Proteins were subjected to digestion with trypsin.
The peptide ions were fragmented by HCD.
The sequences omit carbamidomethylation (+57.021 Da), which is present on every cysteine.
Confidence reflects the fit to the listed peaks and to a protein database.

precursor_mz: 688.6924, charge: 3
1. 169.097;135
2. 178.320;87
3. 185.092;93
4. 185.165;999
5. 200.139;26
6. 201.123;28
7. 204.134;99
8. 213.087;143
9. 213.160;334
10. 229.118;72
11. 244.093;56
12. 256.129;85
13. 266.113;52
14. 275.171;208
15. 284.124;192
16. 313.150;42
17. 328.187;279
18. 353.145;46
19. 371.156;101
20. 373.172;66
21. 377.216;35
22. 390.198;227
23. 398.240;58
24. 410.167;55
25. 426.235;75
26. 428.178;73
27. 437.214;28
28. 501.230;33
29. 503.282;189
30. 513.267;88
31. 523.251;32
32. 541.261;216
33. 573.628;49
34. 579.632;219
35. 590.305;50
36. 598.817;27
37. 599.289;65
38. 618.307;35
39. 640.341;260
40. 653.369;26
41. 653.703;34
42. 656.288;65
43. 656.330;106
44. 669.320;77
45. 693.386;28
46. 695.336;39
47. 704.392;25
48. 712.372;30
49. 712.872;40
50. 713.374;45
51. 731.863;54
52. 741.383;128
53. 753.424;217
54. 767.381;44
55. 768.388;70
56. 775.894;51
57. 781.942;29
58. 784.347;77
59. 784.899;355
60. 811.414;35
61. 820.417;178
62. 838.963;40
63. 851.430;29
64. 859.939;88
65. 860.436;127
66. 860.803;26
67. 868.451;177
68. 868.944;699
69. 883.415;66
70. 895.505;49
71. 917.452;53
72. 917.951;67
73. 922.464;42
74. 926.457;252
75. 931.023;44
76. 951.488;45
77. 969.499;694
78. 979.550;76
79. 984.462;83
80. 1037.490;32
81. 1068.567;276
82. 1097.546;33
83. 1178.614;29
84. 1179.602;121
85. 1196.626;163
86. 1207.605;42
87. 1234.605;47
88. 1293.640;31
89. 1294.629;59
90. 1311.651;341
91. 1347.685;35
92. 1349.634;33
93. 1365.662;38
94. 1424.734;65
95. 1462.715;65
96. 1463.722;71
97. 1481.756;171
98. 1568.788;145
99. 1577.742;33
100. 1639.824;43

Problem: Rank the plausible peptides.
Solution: VIDPASGLDQVTDLHLDAGK
Confidence: 0.99

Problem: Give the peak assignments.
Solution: {"204.134": "y2+", "275.171": "y3+", "390.198": "y4+", "503.282": "y5+", "377.216": "y7++", "969.499": "y9+", "1068.567": "y10+", "598.817": "y11++", "656.330": "y12++", "712.872": "y13++", "1481.756": "y14+", "741.383": "y14++", "1568.788": "y15+", "784.899": "y15++", "1639.824": "y16+", "820.417": "y16++", "868.944": "y17++", "579.632": "y17+++", "926.457": "y18++", "213.160": "b2+", "328.187": "b3+", "1196.626": "b12+", "1311.651": "b13+", "1424.734": "b14+", "373.172": "y4-NH3+", "851.430": "y8-NH3+", "951.488": "y9-H2O+", "590.305": "y11-NH3++", "775.894": "y15-H2O++", "811.414": "y16-H2O++", "859.939": "y17-H2O++", "860.436": "y17-NH3++", "917.452": "y18-H2O++", "917.951": "y18-NH3++", "1178.614": "b12-H2O+", "1293.640": "b13-H2O+", "922.464": "b18-NH3++", "185.165": "a2+", "169.097": "int(PA)", "185.092": "int(DP-CO)", "201.123": "int(VT)", "213.087": "int(DP)", "229.118": "int(ID)", "244.093": "int(DQ)", "256.129": "int(PAS)", "284.124": "int(DPA)", "313.150": "int(PASG)", "371.156": "int(DPAS)", "426.235": "int(PASGL)", "437.214": "int(HLDA)", "541.261": "int(PASGLD)", "713.374": "y13++ 13C"}